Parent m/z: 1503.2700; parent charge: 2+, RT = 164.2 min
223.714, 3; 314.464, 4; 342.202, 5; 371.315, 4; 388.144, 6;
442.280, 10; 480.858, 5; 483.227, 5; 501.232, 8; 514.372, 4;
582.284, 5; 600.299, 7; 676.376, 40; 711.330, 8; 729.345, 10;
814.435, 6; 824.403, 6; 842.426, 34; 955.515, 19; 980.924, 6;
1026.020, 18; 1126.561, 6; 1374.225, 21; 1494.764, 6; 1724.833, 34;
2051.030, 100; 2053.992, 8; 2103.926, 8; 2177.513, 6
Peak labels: 442.28: y4, 676.38: y6, 1126.56: y10, 1724.83: y15, 2051.03: y18, 1026.02: y18(2+), 388.14: b5, 501.23: b6, 600.30: b7, 729.35: b8, 842.43: b9, 955.52: b10, 483.23: b6-H2O, 582.28: b7-H2O, 711.33: b8-H2O, 814.44: a9, 1494.76: p-NH3(2+), 342.20: internal IVE
Best candidate: SGDAGIVELIPTKPLC[+57.0215]VESFTDYAPLGR - good
Precursor mass error: +1.3 ppm | Intensity explained: 81% | Backbone bonds with an ion: 10 of 27 | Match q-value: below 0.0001 | Order not fixed by the main ion series: S1-G5, P11-K13, P14-E18, S19-D22, Y23-A24, P25-R28

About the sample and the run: The sample is from Caenorhabditis elegans. About 4000 worms per sample lysed with a TissueLyser II, in-solution tryptic digestion, micro-SPE clean-up, LC-MS/MS on a Q Exactive. Conditions of this sample: material: whole worms; extract: tryptic digest of worm lysate. Enzyme used for proteolysis: trypsin. Measured on Q Exactive.